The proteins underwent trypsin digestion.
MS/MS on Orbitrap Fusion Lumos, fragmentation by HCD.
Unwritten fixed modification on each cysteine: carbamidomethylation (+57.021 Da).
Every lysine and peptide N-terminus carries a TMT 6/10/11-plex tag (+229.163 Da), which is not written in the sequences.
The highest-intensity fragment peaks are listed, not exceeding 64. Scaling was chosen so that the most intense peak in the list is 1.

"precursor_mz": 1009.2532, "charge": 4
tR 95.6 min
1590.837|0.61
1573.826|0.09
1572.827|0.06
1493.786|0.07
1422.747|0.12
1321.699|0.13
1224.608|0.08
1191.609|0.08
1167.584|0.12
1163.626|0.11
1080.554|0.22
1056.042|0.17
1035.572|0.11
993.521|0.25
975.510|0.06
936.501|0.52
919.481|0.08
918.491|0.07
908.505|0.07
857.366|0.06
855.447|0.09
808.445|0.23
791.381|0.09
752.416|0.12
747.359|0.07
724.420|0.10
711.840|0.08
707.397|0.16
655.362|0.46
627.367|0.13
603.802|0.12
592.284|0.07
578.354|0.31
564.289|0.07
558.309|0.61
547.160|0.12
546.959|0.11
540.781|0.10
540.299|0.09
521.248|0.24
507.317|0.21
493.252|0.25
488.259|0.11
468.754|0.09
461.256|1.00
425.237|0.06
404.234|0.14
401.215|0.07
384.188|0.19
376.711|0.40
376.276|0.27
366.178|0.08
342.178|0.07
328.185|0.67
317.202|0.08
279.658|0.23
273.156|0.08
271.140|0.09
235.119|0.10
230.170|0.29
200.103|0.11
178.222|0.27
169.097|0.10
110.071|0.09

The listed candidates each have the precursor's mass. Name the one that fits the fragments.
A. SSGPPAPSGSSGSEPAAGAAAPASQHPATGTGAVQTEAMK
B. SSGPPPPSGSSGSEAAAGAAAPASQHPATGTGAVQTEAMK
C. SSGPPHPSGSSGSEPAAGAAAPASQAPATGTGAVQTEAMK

Best fit: B
b and y ions matched to peaks: 19 for A, 24 for B and 18 for C.

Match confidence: almost certain, 99%
Peak identities:
ion	m/z
immonium H	110.071
internal-AP	169.097
internal-AAG	200.103
whole tag	230.170
internal-HP	235.119
internal-AAAG	271.140
b1	317.202
y1	376.276
internal-PASQ	384.188
b2	404.234
b3	461.256
y6++	468.754
y2	507.317
internal-PASQH	521.248
b4-H2O	540.299
b4	558.309
y3	578.354
a5	627.367
b5	655.362
y4	707.397
a6	724.420
b6	752.416
y5	808.445
y15-H2O++	855.447
a8	908.505
b8-H2O	918.491
y6-NH3	919.481
b8	936.501
b9-H2O	975.510
b9	993.521
y7	1035.572
y19++	1056.042
b10	1080.554
y9	1163.626
b11	1167.584
b12	1224.608
y11	1321.699
y12	1422.747
y13	1493.786
y14-H2O	1572.827
y14-H2O isotope	1573.826
y14	1590.837